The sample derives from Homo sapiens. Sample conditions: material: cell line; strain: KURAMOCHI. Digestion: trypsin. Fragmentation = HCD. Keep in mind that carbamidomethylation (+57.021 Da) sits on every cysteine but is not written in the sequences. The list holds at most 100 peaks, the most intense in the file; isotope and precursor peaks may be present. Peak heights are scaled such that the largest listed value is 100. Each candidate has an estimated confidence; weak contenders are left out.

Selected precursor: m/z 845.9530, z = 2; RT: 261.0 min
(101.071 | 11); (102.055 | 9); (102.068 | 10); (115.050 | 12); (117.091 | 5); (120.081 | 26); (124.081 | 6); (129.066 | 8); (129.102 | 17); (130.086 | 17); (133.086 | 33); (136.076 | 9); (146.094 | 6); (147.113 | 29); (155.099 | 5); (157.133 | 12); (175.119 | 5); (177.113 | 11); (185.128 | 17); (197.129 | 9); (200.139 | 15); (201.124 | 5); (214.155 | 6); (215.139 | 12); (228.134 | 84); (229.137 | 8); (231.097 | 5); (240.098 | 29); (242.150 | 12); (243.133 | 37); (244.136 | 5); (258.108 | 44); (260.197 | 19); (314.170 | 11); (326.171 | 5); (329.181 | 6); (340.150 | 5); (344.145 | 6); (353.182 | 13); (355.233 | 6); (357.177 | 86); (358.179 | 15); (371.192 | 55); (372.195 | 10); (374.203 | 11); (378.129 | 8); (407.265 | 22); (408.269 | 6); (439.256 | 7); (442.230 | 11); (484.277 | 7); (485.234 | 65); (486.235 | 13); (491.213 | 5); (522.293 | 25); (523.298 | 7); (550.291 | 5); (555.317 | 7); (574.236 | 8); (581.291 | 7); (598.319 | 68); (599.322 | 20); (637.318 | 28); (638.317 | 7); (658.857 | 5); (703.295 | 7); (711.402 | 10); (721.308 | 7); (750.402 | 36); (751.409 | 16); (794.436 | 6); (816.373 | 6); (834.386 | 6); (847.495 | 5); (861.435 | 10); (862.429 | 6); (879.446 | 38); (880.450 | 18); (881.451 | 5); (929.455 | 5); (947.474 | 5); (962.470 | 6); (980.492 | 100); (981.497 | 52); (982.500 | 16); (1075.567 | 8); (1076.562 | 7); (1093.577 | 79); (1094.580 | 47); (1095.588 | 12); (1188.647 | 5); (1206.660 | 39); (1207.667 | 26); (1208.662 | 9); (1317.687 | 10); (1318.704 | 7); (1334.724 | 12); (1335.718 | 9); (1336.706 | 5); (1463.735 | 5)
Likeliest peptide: [Carbamyl]-ALEQLLTELDDFLK, almost certain
Modified residues: carbamylation on the N-terminus
Elemental formula: C76H123N17O26
Calculated monoisotopic mass: 1689.8825 Da
Intensity explained: 84%
Organism: Homo sapiens
Neutral mass: 1689.891 Da
Order taken from the database: none
Labelled peaks: 147.113 = y1+, 260.197 = y2+, 407.265 = y3+, 522.293 = y4+, 637.318 = y5+, 750.402 = y6+, 879.446 = y7+, 980.492 = y8+, 1093.577 = y9+, 1206.660 = y10+, 1334.724 = y11+, 115.050 = b1+, 228.134 = b2+, 357.177 = b3+, 485.234 = b4+, 598.319 = b5+, 711.402 = b6+, 129.102 = y1-H2O+, 130.086 = y1-NH3+, 861.435 = y7-H2O+, 1075.567 = y9-H2O+, 1188.647 = y10-H2O+, 1317.687 = y11-NH3+, 658.857 = y11-H2O++, 581.291 = b5-NH3+, 794.436 = b7-H2O+, 200.139 = a2+, 329.181 = a3+, 197.129 = internal-LT-H2O, 214.155 = internal-QL-CO, 215.139 = internal-LT, 231.097 = internal-TE, 240.098 = internal-EQ-H2O, 242.150 = internal-QL, 243.133 = internal-LE, 258.108 = internal-EQ, 344.145 = internal-LDD, 353.182 = internal-LEQ-H2O, 355.233 = internal-QLL, 371.192 = internal-LEQ, 378.129 = internal-DDF, 484.277 = internal-LEQL, 491.213 = internal-LDDF, 101.071 = immonium Q, 102.055 = immonium E, 120.081 = immonium F, 229.137 = b2+ 13C, 244.136 = internal-LE 13C, 358.179 = b3+ 13C, 372.195 = internal-LEQ 13C, 408.269 = y3+ 13C, 486.235 = b4+ 13C, 523.298 = y4+ 13C, 599.322 = b5+ 13C, 638.317 = y5+ 13C, 751.409 = y6+ 13C, 880.450 = y7+ 13C, 881.451 = y7+ 13C2, 981.497 = y8+ 13C, 982.500 = y8+ 13C2, 1076.562 = y9-H2O+ 13C, 1094.580 = y9+ 13C, 1095.588 = y9+ 13C2, 1207.667 = y10+ 13C, 1208.662 = y10+ 13C2, 1335.718 = y11+ 13C